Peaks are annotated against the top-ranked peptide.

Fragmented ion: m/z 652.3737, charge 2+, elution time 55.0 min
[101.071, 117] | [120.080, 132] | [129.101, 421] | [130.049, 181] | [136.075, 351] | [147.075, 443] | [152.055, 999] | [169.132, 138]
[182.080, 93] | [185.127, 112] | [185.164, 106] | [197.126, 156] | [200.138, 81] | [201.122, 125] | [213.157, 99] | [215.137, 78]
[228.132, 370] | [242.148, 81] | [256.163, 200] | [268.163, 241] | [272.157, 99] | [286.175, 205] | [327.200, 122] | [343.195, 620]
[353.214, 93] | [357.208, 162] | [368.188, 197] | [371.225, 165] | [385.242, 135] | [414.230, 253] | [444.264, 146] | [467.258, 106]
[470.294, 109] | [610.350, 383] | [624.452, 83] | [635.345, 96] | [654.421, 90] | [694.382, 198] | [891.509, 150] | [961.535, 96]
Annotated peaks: y1 +Q = 147.075, y3 +PV = 343.195, y4 +A = 414.230, y6 +PV = 610.350, b2 +VQ = 228.132, b3 +V = 327.200, b7 = 694.382, b10 +PVA = 961.535, y1-NH3 = 130.049, a2 = 200.138, internal VPA = 268.163, internal PAAQ = 368.188, imm Q = 101.071
Candidates:
1) VQVPAAQPVAPVQ (0.99)
Chemical formula: C59H98N16O17 | Error: +2.5 ppm | Cleavages seen: 6 of 12 | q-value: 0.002 | Protein match: Small ribosomal subunit protein uS3 (rps-3, P48152) | Order not fixed by the main ion series: V1-Q2, P4-Q7, P8-V9, P11-V12

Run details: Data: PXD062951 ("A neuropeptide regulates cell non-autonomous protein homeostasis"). The sample material stems from Caenorhabditis elegans. Sample preparation did not include digestion with a protease. The peptides were measured on Q Exactive.